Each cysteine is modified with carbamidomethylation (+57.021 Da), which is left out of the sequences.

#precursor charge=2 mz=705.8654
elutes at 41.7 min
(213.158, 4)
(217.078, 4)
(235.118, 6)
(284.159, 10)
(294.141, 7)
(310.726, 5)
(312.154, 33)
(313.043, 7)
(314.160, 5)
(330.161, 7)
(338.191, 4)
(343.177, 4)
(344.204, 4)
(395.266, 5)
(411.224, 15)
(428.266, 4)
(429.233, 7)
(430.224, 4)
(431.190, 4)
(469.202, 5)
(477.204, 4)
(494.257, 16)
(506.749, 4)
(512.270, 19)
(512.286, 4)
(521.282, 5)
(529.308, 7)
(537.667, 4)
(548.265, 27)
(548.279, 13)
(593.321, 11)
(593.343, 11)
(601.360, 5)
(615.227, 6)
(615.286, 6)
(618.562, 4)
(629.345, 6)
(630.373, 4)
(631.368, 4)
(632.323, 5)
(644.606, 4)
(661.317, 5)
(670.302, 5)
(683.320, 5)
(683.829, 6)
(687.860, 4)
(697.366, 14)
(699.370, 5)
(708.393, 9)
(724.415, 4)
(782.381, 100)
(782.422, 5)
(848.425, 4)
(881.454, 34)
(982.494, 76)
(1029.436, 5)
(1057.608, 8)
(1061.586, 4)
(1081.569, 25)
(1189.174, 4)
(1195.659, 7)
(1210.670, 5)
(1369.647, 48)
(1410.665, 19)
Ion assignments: 548.27 is y5 | 782.38 is y7 +PH | 881.45 is y8 +V | 982.49 is y9 +T | 1081.57 is y10 +V | 217.08 is b2 +ES | 330.16 is b3 +I | 429.23 is b4 +V | 629.35 is b6 +TV | 312.15 is b3-H2O | 411.22 is b4-H2O | 512.27 is b5-H2O | 708.39 is b7-H2O | 521.28 is b10-H2O^2+ | 697.37 is parent-NH3^2+ | 213.16 is int IV | 235.12 is int PH
Putative IDs: {"ESIVTVPHPVFGE": "near certain"}
Modified residues: none; Chemical formula: C65H99N15O20; Calculated monoisotopic mass: 1409.7191 Da; Precursor mass error: -2.0 ppm; Bonds covered: 6 of 12; Observed mass: 1409.716 Da; Cleavage: one end was not made by the enzyme

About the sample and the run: The analysed material came from Caulobacter vibrioides NA1000. The sample: strain: NA1000; medium: PYE. Protein cleavage by trypsin. Mass spectrometer: timsTOF Pro.